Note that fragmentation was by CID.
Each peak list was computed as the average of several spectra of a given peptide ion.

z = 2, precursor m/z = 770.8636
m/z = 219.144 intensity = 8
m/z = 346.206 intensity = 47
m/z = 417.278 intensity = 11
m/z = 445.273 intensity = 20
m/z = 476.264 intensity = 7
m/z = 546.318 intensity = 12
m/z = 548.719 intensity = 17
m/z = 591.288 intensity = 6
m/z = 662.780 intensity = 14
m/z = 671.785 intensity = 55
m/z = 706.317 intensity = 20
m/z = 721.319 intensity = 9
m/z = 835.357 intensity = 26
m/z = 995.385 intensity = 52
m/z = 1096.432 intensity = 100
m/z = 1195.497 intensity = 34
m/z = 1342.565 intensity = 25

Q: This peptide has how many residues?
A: The peptide has 13 residues.

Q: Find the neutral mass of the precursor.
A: By the relation M = (m/z − 1.00728) × 2, M is 1539.713 Da.

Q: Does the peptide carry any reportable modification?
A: Affirmative: carbamidomethylation on C6.

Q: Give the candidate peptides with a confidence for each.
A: VVFVTC(cam)EDDDTIK - firm, 99%

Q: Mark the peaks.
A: [(476.264, "y4"), (591.288, "y5"), (706.317, "y6"), (835.357, "y7"), (995.385, "y8"), (1096.432, "y9"), (548.719, "y9++"), (1195.497, "y10"), (1342.565, "y11"), (671.785, "y11++"), (721.319, "y12++"), (346.206, "b3"), (445.273, "b4"), (546.318, "b5"), (662.780, "y11-H2O++"), (417.278, "a4")]

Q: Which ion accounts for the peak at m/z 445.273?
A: The ion b4 gives the peak at m/z 445.273; it corresponds to the first 4 residues (VVFV), charge 1+.

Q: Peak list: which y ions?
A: y4, y5, y6, y7, y8, y9, y10, y11 and y12.

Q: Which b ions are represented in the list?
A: b3, b4 and b5.

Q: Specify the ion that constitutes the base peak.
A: The ion at m/z 1096.432 is y9, corresponding to the last 9 residues (TCEDDDTIK), charge 1+.